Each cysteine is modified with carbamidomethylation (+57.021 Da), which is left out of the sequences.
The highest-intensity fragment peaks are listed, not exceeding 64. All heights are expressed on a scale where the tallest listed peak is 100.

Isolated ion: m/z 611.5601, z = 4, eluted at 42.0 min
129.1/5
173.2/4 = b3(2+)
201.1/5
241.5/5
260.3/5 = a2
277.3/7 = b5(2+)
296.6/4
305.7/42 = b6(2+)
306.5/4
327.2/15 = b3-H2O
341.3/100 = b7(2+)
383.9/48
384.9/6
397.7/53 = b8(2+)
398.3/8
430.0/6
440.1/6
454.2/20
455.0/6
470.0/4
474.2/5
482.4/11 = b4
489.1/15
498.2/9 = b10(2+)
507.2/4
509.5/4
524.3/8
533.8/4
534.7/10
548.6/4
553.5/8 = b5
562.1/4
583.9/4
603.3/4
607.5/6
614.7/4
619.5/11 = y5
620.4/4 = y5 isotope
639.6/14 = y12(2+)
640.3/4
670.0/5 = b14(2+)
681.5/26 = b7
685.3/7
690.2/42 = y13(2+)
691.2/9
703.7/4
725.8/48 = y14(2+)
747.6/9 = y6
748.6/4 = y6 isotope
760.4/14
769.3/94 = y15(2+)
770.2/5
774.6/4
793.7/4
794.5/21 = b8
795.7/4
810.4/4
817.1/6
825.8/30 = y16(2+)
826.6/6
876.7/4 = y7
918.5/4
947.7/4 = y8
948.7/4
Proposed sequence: RMGHAGAIISATGDSAAEKAEIMR (firm)
Mass error: +0.2 ppm
Bond coverage: 15 of 23
Residues the ladder does not order: R1-G3, G13-D14, S15-A16, A20-R24

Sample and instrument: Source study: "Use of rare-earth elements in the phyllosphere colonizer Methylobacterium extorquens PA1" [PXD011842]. The sample under study is from Methylorubrum extorquens PA1. Sample details: strain: PA1; material: bacterial cells. Protease: trypsin. The measurements used Orbitrap Fusion as the mass spectrometer and HCD for fragmentation. Low-resolution MS/MS; allow 0.5 m/z on fragment masses.